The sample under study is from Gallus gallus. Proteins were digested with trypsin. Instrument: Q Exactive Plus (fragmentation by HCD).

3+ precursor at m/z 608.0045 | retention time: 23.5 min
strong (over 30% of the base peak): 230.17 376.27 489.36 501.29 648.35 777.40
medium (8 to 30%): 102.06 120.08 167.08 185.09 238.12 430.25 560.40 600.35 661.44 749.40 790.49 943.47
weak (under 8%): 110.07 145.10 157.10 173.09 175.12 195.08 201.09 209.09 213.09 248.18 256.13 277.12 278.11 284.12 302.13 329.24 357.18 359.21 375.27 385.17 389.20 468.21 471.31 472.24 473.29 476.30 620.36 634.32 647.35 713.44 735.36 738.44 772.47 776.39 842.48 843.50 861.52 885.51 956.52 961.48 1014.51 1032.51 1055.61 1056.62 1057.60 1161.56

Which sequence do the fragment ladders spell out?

The precursor sits at m/z 608.0045 with charge 3+, so the neutral mass is 1820.992 Da.

y series, reading in from the C-terminus, initial value water plus a proton (19.018):
y1 376.27: +357.25 = K(+229.16)
y2 489.36: +113.09 = L/I
y3 560.40: +71.04 = A
y4 661.44: +101.04 = T
y5 790.49: +129.05 = E
y6 861.52: +71.03 = A
How far from the last y ion to MH+? 960.48 = a stretch of undetermined residues

The b-ion series, read from the N-terminus, with a start of 1.007 (one proton):
b1 359.21: +358.20 = E with the terminal +229.16
b2 430.25: +71.04 = A
b3 501.29: +71.04 = A
b4 648.35: +147.06 = F
b5 777.40: +129.05 = E
b7 961.48: +184.08 = a mass that would fit P + S
b8 1032.51: +71.03 = A
b9 1161.56: +129.05 = E

These steps get as far as (tmt)-EAAFE[184.08]AETALK(tmt), leaving the gaps open. Each L may be isoleucine.

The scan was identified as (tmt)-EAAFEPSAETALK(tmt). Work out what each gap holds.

PS accounts for the 184.08 gap (calc. 184.085).
Its calculated mass is 1820.993 Da, and the precursor gives 1820.992.

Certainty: near certain, 99%
Peak labels: y1 376.27, y2 489.36, y3 560.40, y4 661.44, y5 790.49, y6 861.52, b1 359.21, b2 430.25, b3 501.29, b4 648.35, b5 777.40, b7 961.48, b8 1032.51, b9 1161.56, y5-H2O 772.47, y6-H2O 843.50, b7-H2O 943.47, b8-H2O 1014.51, a3 473.29, a4 620.36, a5 749.40, internal TA-CO 145.10, internal PS-CO 157.10, internal PS-H2O 167.08, internal TA 173.09, internal PS 185.09, internal AE 201.09, internal PSA-H2O 238.12, internal PSA 256.13, internal FE 277.12, internal AET-H2O 284.12, internal AET 302.13, internal EPSA 385.17, E immonium 102.06, F immonium 120.08, tag ion 230.17